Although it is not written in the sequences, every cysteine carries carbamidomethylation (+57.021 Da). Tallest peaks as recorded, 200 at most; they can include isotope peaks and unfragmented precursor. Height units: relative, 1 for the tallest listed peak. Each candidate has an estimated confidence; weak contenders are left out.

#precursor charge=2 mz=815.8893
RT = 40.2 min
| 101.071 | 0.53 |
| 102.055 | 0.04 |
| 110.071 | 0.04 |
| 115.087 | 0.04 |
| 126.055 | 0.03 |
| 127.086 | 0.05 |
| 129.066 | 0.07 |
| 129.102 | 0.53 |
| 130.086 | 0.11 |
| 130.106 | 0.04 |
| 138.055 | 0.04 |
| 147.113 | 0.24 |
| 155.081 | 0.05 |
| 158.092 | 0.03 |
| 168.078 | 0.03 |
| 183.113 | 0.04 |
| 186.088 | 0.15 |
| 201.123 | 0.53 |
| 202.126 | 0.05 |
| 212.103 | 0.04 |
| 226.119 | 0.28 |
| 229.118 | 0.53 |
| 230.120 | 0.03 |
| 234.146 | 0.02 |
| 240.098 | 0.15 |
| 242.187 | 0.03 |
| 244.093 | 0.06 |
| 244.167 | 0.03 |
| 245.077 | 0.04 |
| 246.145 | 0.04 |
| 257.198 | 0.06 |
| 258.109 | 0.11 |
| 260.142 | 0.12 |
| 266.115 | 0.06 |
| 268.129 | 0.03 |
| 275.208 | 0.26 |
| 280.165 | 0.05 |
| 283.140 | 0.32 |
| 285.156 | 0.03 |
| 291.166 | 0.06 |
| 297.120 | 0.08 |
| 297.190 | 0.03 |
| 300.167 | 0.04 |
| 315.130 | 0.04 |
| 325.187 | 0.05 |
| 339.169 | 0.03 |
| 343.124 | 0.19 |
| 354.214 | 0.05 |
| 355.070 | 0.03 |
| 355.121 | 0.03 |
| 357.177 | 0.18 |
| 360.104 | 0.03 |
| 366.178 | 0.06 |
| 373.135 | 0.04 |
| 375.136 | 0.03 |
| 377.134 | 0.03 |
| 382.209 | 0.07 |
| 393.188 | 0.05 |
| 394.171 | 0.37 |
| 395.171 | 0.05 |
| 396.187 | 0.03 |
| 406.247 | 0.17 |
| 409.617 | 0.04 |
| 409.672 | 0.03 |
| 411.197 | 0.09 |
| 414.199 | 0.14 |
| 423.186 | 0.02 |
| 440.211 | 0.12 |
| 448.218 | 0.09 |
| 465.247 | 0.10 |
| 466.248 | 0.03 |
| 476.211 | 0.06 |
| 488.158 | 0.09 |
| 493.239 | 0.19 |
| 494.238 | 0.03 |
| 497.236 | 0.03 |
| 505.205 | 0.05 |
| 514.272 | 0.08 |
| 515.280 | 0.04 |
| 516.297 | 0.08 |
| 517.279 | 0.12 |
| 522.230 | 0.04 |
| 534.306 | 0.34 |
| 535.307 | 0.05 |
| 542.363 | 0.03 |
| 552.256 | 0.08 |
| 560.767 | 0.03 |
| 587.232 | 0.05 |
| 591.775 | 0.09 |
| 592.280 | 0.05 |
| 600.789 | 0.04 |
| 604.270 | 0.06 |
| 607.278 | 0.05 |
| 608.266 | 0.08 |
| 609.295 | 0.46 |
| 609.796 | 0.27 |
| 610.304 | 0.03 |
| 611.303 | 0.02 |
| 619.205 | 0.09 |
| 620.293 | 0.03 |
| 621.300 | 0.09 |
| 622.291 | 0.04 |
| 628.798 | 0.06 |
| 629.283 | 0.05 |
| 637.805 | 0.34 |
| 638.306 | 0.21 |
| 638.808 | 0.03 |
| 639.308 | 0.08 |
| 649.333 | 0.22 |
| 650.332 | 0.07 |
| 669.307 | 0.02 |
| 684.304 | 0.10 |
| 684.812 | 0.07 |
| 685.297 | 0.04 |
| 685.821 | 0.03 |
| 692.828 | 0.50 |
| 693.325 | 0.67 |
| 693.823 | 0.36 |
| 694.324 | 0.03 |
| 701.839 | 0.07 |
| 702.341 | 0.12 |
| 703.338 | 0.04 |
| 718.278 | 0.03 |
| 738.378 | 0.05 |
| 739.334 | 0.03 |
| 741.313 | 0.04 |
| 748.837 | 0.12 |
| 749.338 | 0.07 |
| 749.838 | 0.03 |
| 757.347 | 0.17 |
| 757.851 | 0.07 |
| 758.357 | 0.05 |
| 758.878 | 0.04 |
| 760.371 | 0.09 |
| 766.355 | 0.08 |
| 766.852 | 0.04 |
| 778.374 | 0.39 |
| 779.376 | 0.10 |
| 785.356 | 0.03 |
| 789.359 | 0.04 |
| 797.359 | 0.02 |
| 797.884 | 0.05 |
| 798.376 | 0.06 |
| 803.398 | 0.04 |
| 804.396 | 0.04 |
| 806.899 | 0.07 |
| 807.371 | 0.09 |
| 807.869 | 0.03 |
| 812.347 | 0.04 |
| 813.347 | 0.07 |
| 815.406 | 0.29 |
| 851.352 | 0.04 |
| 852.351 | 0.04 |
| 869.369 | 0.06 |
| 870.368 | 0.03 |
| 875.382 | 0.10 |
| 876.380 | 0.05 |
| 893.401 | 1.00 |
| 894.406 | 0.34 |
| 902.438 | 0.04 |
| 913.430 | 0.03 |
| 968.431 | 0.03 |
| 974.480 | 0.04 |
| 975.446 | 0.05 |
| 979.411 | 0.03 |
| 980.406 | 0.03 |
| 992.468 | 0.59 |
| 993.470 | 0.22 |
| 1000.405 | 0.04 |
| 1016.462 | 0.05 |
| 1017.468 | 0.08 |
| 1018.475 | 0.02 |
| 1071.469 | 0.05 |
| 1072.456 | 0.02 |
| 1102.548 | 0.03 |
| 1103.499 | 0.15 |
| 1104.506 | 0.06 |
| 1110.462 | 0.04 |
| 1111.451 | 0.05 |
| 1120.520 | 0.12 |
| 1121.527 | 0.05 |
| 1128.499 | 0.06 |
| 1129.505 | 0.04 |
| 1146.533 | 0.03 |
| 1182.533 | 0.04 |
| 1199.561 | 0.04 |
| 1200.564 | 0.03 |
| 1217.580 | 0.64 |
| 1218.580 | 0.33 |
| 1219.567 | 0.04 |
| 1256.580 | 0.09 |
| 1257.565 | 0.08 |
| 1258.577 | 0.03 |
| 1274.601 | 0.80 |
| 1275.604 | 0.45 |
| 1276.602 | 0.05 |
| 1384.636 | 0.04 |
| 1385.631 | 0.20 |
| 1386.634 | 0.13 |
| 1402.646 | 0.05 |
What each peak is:
101.07 → immonium Q
102.06 → immonium E
127.09 → int. GP-CO
129.10 → y1-H2O
130.09 → y1-NH3
130.11 → y1-H2O M+1
147.11 → y1
155.08 → int. GP
158.09 → int. QG-CO
186.09 → int. QG
201.12 → a2
202.13 → a2 M+1
226.12 → int. PQ
229.12 → b2
230.12 → b2 M+1
240.10 → int. EQ-H2O
244.09 → int. DQ
245.08 → int. DE
257.20 → y2-H2O
258.11 → int. EQ
260.14 → int. MK
275.21 → y2
283.14 → int. QGP
297.12 → int. EQG-H2O
315.13 → int. EQG
325.19 → int. PQV
339.17 → b3-H2O
357.18 → b3
360.10 → int. DED
373.14 → int. EDQ
375.14 → int. DQM
382.21 → int. GPQV
396.19 → b4-H2O
406.25 → y3
411.20 → int. QGPQ
414.20 → b4
440.21 → int. PQVD
488.16 → int. DEDQ
493.24 → b5-H2O
494.24 → b5-H2O M+1
516.30 → y4-H2O
517.28 → y4-NH3
534.31 → y4
535.31 → y4 M+1
552.26 → y9-NH3++
560.77 → y9++
609.30 → y10++
609.80 → y10++ M+1
621.30 → b6-H2O
628.80 → y11-H2O++
637.81 → y11++
638.31 → y11++ M+1
638.81 → y11++ M+2
649.33 → y5
650.33 → y5 M+1
692.83 → y12-H2O++
693.33 → y12-NH3++
693.82 → y12-NH3++ M+1
694.32 → y12-NH3++ M+2
701.84 → y12++
702.34 → y12++ M+1
738.38 → b7
757.35 → y13-H2O++
757.85 → y13-H2O++ M+1
758.36 → y13-H2O++ M+2
760.37 → y6-H2O
766.36 → y13++
766.85 → y13++ M+1
778.37 → y6
779.38 → y6 M+1
807.37 → precursor-NH3++
807.87 → precursor-NH3++ M+1
893.40 → y7
894.41 → y7 M+1
975.45 → y8-NH3
992.47 → y8
993.47 → y8 M+1
1103.50 → y9-NH3
1104.51 → y9-NH3 M+1
1120.52 → y9
1121.53 → y9 M+1
1199.56 → y10-H2O
1200.56 → y10-H2O M+1
1217.58 → y10
1218.58 → y10 M+1
1257.57 → y11-NH3
1258.58 → y11-NH3 M+1
1274.60 → y11
1275.60 → y11 M+1
1276.60 → y11 M+2
1385.63 → y12-NH3
1386.63 → y12-NH3 M+1
Sequence: VEQGPQVDEDQMKK
Confidence: 99%
PTMs: none | Molecular formula: C67H111N19O26S | Theoretical neutral mass: 1629.7668 Da | Protein: aldehyde dehydrogenase (NAD(+)) (DPMN_103504, A0A9D4HA63) | Residues the ladder does not order: none

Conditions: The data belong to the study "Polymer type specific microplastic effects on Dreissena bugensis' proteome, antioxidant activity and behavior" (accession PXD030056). The sample material stems from Dreissena rostriformis bugensis. Digestion enzyme: trypsin. MS instrument: Q Exactive HF-X.